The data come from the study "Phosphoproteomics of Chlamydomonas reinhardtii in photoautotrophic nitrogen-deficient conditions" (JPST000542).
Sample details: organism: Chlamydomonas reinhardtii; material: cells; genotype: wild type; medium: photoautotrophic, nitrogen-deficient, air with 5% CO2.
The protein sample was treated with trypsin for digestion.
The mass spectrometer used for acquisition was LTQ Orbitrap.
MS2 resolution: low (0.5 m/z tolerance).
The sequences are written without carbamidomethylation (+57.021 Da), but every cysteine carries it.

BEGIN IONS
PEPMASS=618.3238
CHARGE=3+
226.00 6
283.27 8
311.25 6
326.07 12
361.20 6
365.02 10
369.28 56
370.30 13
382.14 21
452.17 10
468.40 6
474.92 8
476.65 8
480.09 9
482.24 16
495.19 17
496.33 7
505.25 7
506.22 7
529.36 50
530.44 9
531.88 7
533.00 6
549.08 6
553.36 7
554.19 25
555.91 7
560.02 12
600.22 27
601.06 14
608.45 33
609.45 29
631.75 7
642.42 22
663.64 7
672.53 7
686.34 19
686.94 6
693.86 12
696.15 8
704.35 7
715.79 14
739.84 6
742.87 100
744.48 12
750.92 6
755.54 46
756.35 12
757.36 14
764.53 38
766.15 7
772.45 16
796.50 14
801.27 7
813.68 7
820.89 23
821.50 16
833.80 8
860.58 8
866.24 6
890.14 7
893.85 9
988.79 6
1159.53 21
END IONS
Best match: IVLPPAPTT[+79.9663]AGSGELPPR - 0.70; else IVLPPAPT[+79.9663]TAGSGELPPR - 0.20; else IVLPPAPTTAGS[+79.9663]GELPPR - 0.10
Marked peaks for the first candidate: 369.28 is y3; 370.30 is y3 isotope; 482.24 is y4; 631.75 is y12++; 686.34 is b14++; 693.86 is b15-H3PO4++; 715.79 is y14++ or y15-H3PO4++; 742.87 is b15++; 755.54 is y7; 756.35 is y7 isotope; 764.53 is y15++; 820.89 is y16++